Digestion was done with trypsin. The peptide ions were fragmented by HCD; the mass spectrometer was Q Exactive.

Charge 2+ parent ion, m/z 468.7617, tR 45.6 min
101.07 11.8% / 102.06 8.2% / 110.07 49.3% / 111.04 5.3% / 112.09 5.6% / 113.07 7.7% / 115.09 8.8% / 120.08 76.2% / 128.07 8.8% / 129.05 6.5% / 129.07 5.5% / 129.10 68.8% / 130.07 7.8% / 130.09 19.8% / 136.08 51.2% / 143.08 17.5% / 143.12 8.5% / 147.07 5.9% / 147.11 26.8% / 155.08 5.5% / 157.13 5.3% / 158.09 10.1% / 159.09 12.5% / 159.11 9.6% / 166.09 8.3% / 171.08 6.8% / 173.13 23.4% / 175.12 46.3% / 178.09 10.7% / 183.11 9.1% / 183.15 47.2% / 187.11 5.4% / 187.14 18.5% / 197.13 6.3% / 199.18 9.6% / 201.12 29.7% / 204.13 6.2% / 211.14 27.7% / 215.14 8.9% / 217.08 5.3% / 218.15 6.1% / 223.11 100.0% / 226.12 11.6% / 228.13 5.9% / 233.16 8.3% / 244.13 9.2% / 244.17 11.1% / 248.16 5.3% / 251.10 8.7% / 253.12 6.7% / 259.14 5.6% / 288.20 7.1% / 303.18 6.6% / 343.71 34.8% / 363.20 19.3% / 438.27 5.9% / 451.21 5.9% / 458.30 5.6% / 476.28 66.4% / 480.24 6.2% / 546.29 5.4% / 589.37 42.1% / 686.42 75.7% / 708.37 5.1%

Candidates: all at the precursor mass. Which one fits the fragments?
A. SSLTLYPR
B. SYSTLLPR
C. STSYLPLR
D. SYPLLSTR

D: SYPLLSTR.

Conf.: 95%
Fragment annotation: imm R-NH3 = 112.09, imm Y = 136.08, y1-NH3 = 158.09, y1 = 175.12, a2 = 223.11, b2 = 251.10, y2-NH3 = 259.14, y6++ = 343.71, y3 = 363.20, y4 = 476.28, y5 = 589.37, y6 = 686.42